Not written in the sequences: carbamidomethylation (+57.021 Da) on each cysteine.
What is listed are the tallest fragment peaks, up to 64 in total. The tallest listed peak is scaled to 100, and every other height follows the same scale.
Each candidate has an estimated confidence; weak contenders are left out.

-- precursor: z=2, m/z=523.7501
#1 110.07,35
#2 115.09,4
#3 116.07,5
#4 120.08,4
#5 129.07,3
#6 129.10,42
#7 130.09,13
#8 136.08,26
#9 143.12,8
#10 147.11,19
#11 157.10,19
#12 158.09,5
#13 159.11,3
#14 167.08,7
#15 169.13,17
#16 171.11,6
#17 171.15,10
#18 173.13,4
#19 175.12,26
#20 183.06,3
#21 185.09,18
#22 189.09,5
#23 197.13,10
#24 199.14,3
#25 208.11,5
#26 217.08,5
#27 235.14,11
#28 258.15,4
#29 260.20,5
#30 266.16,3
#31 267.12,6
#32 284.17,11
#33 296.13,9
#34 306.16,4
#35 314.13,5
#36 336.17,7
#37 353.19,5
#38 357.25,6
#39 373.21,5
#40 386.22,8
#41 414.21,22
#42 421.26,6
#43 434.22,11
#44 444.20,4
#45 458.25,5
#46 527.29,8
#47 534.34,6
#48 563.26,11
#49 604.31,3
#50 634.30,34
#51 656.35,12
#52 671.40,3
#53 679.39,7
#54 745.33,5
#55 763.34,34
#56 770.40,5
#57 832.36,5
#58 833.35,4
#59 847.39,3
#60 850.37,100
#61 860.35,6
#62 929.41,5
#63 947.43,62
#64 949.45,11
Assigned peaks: 175.12 y1+ +R, 306.16 y2+ +M, 434.22 y3+ +Q, 563.26 y4+ +E, 634.30 y5+ +A, 763.34 y6+ +E, 850.37 y7+ +S, 947.43 y8+ +P, 197.13 b2+ +VP, 158.09 y1-NH3+, 745.33 y6-H2O+, 832.36 y7-H2O+, 833.35 y7-NH3+, 929.41 y8-H2O+, 169.13 a2+, 157.10 internal PS-CO, 167.08 internal PS-H2O, 185.09 internal PS, 189.09 internal SE-CO, 217.08 internal SE, 296.13 internal PSE-H2O, 314.13 internal PSE
Sequence: VPSEAEQMR
Probability correct: 0.99
Formula: C42H71N13O16S
Mass error: -0.6 ppm
Bond coverage: 8 of 8
Neutral mass: 1045.486 Da
Stretches of unproven order: none

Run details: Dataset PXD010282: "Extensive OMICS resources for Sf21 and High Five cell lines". The study covers Spodoptera frugiperda and Trichoplusia ni. Experimental condition: strain: Sf21; material: cells; extract: tryptic peptides, high pH reversed-phase prefractionated; method: MaxQuant Andromeda peak list, HCD FTMS. Enzymatic digestion was performed using trypsin. These are deconvoluted peaks, so an ion of higher charge, the precursor included, can appear at its 1+ m/z.